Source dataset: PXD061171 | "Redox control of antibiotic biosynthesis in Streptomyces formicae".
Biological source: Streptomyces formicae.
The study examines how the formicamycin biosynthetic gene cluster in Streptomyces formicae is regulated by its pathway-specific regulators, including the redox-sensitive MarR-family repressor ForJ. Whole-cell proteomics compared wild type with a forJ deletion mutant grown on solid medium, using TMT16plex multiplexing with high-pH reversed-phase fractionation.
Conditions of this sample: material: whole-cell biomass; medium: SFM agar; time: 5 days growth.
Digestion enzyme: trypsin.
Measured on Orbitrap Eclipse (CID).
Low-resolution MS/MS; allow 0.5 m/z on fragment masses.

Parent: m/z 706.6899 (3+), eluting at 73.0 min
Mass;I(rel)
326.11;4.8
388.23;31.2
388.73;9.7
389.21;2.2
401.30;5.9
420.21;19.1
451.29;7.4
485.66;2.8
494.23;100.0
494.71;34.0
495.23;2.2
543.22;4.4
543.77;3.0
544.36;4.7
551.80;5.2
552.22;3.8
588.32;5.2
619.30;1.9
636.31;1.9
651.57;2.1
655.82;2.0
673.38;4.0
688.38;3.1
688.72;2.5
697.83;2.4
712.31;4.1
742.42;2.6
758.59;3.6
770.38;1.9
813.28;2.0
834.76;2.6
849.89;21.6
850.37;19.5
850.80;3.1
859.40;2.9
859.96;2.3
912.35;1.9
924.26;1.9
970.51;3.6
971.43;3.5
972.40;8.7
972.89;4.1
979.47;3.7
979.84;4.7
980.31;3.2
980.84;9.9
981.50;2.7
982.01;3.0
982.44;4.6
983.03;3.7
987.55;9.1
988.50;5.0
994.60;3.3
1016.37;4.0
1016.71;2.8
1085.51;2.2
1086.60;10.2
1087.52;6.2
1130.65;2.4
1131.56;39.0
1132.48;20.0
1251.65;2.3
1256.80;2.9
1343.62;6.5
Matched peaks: 401.30 y3 +PER, 388.23 y6²⁺ +AFR, 987.55 y8 +PD, 494.23 y8²⁺, 551.80 y9²⁺ +D, 849.89 y14²⁺, 420.21 b1 +[TMTpro]-D, 588.32 b3 +PA, 1131.56 b7, 1343.62 b9 +PD, 972.40 b14²⁺, 970.51 y8-NH3, 1085.51 y9-NH3, 673.38 a4, 1132.48 b7 M+1
Hits:
* [TMTpro]-DPALWEDPDAFRPER | very high
Modified residues: a TMTpro tag on the N-terminus | Formula: C89[13C]7H141N23[15N]2O29 | Calculated mass: 2117.0503 Da | Error: -1.1 ppm | Share of listed intensity explained: 55% | Bonds covered: 7 of 14 | Order not shown by the fragments: P2-A3, L4-E6, P8-D9, A10-R12, P13-E14